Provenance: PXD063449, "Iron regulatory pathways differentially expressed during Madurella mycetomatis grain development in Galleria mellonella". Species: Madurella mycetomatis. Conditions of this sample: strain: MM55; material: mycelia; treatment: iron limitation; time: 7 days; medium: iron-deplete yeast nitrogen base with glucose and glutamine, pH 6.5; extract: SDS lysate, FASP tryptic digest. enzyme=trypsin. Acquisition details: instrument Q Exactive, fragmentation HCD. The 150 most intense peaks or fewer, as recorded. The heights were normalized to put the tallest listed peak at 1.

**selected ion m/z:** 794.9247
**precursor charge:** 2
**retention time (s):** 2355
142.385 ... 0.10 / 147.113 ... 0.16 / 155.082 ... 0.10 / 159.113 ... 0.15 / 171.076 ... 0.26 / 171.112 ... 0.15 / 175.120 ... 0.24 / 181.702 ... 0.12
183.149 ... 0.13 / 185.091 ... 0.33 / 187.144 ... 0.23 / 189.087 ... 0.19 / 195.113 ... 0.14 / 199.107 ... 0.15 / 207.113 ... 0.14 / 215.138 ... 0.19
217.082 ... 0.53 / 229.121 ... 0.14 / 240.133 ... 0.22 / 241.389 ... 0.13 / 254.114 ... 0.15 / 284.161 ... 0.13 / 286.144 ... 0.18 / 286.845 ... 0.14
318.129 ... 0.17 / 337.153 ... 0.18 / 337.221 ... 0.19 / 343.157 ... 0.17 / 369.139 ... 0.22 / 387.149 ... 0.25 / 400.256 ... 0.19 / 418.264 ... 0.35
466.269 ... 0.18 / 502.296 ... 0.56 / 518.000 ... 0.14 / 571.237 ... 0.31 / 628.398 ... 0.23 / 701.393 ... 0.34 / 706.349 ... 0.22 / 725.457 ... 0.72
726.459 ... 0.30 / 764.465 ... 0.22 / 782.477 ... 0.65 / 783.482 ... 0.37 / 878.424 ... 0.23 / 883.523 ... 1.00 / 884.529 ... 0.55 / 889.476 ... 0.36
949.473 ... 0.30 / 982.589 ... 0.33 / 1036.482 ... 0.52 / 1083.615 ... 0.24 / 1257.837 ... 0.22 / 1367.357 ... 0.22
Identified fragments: 147.113 y1, 418.264 y4, 628.398 y6, 725.457 y7, 782.477 y8, 883.523 y9, 982.589 y10, 217.082 b2, 318.129 b3, 400.256 y4-18, 764.465 y8-18, 387.149 b4-18, 189.087 a2, 726.459 y7 iso1, 783.482 y8 iso1, 884.529 y9 iso1
Match: TDTSTTVTGPPIGTLK (almost certain)
PTMs: none | Monoisotopic mass: 1587.8356 Da | Precursor error: -0.5 ppm | Matched intensity: 43% | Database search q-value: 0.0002 | Protein: Pentafunctional AROM polypeptide (MMYC01_210504, A0A175VQK6) | Location: 692-707 | Measured neutral mass: 1587.835 Da | Cleavage: one end was not made by the enzyme